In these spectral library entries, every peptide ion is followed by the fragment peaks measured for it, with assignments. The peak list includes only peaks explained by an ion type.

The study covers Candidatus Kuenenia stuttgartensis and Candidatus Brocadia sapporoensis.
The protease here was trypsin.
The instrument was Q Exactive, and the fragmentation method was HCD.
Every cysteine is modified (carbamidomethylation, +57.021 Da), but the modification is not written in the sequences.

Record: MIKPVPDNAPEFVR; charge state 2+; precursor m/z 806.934
(112.087 0.046) immonium R-NH3,
(120.081 0.089) immonium F,
(157.108 0.042) y1-H2O,
(158.092 0.098) y1-NH3,
(175.120 1.000) y1,
(217.138 0.290) a2,
(245.130 0.032) b2,
(283.142 0.029) internal-NAP,
(325.224 0.131) internal-KPV,
(421.255 0.051) y3,
(470.283 0.039) b4,
(473.240 0.045) internal-PEFV,
(522.767 0.055) y9++,
(647.351 0.095) y5,
(684.866 0.052) y12++,
(764.389 0.029) b7-NH3,
(832.436 0.264) y7,
(930.444 0.037) y8-NH3,
(966.497 0.031) b9,
(1027.476 0.031) y9-NH3,
(1044.515 0.446) y9,
(1143.584 0.075) y10,
(1240.636 0.641) y11
Match probability: 99%

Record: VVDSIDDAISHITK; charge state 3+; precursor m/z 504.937
(110.072 0.324) immonium H,
(129.103 0.551) y1-H2O,
(130.087 0.410) y1-NH3,
(147.113 0.211) y1,
(171.150 1.000) a2,
(199.145 0.212) b2,
(248.162 0.114) y2,
(338.183 0.144) internal-ISH,
(361.246 0.082) y3,
(498.308 0.119) y4,
(585.336 0.189) y5,
(698.419 0.128) y6,
(769.453 0.086) y7,
(884.489 0.123) y8,
(999.515 0.279) y9
Match probability: 99%

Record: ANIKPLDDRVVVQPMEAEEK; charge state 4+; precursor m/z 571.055
(158.093 0.041) a2,
(169.061 0.167) b2-NH3,
(173.093 0.053) internal-EA-CO,
(183.077 0.070) internal-EA-H2O,
(186.088 1.000) b2,
(200.140 0.098) internal-NI-CO,
(201.088 0.113) internal-EA,
(201.106 0.190) internal-PM-CO,
(228.135 0.084) internal-NI,
(229.101 0.130) internal-PM,
(241.083 0.074) internal-EE-H2O,
(242.187 0.195) internal-IK,
(254.151 0.091) b5-NH3++,
(258.146 0.317) y2-H2O,
(259.094 0.076) internal-EE,
(261.091 0.094) internal-ME,
(271.177 0.113) a3,
(276.156 0.320) y2,
(299.173 0.265) b3,
(312.120 0.078) internal-EAE-H2O,
(326.172 0.038) internal-PLD,
(330.130 0.094) internal-EAE,
(332.130 0.074) internal-MEA,
(340.134 0.051) internal-PME-H2O,
(358.144 0.163) internal-PME,
(387.189 0.176) y3-H2O,
(405.200 0.091) y3,
(410.242 0.144) b4-NH3,
(417.192 0.202) y7++,
(429.182 0.100) internal-PMEA,
(459.174 0.040) internal-EAEE,
(470.274 0.066) internal-DRVV,
(476.236 0.309) y4,
(512.287 0.160) b9++,
(553.308 0.055) b10-NH3++,
(558.225 0.120) internal-PMEAE,
(561.821 0.313) b10++,
(587.270 0.181) y5-H2O,
(602.844 0.072) b11-NH3++,
(605.280 0.488) y5,
(611.354 0.638) b11++,
(660.888 0.445) b12++,
(687.266 0.074) internal-PMEAEE,
(696.373 0.068) internal-PLDDRV,
(716.405 0.073) b13-NH3++,
(724.917 0.204) b13++,
(736.320 0.272) y6,
(752.434 0.087) b7,
(815.366 0.040) y7-H2O,
(833.374 0.638) y7,
(927.974 0.050) y16++,
(944.404 0.052) y8-NH3
Match probability: 99%

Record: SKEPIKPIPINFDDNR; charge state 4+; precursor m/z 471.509
(158.093 0.153) y1-NH3,
(175.120 0.540) y1,
(199.109 0.148) b2-NH3,
(216.135 0.426) b2,
(272.136 0.248) y2-NH3,
(289.163 1.000) y2,
(327.169 0.087) b3-H2O,
(339.240 0.237) internal-PIK,
(345.178 0.336) b3,
(404.190 0.403) y3,
(447.279 0.470) b8++,
(495.805 0.117) b9++,
(519.216 0.319) y4,
(549.380 0.159) internal-PIKPI,
(555.314 0.153) b5,
(666.286 0.355) y5,
(763.307 0.163) y6-NH3,
(780.333 0.209) y6
Match probability: 99%

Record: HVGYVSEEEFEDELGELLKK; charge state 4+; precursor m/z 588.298
(209.142 0.366) a2,
(229.118 0.103) b4++,
(237.136 0.698) b2,
(257.200 0.105) y2-H2O,
(275.209 0.337) y2,
(294.157 0.222) b3,
(300.156 0.235) internal-ELG,
(358.160 0.073) internal-DEL,
(388.293 0.124) y3,
(392.145 0.116) internal-FED,
(413.241 0.099) internal-LGEL,
(429.227 0.378) a4,
(457.222 1.000) b4,
(501.379 0.199) y4,
(528.294 0.235) a5,
(556.291 0.525) b5,
(625.312 0.232) b6-H2O,
(630.427 0.081) y5,
(643.325 0.118) b6,
(660.861 0.135) y11++,
(687.444 0.550) y6,
(772.375 0.139) b7,
(780.903 0.076) y13-H2O++,
(800.530 0.213) y7,
(929.570 0.145) y8,
(1173.642 0.224) y10
Match probability: 90%